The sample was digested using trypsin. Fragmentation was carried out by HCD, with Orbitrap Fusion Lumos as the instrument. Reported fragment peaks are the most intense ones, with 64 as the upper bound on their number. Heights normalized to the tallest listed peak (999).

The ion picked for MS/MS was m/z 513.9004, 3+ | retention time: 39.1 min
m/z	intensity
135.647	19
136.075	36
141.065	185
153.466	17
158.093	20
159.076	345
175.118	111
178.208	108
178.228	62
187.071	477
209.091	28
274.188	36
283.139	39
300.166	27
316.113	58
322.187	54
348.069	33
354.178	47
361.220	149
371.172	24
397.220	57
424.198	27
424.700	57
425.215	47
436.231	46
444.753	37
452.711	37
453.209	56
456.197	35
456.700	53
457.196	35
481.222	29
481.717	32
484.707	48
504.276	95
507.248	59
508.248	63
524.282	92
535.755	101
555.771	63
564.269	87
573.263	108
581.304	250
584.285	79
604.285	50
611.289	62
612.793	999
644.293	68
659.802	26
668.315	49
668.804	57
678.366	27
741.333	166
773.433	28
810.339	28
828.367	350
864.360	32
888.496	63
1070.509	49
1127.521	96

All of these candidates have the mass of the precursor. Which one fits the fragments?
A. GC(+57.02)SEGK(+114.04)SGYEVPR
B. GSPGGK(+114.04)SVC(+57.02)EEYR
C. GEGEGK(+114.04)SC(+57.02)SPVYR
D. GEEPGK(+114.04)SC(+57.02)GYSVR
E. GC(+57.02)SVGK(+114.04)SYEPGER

Answer: D

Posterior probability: 0.99
Interpreted peaks: 136.075 (Imm-Y) | 158.093 (y1-17) | 159.076 (a2) | 175.118 (y1) | 187.071 (b2) | 274.188 (y2) | 300.166 (int(GK(+114.04))) | 316.113 (b3) | 361.220 (y3) | 371.172 (y6^2) | 397.220 (int(PGK(+114.04))) | 524.282 (y4) | 535.755 (y8^2) | 564.269 (y9^2) | 581.304 (y5) | 604.285 (y10-17^2) | 612.793 (y10^2) | 668.315 (y11-18^2) | 668.804 (y11-17^2) | 741.333 (y6) | 828.367 (y7) | 1070.509 (y8) | 1127.521 (y9)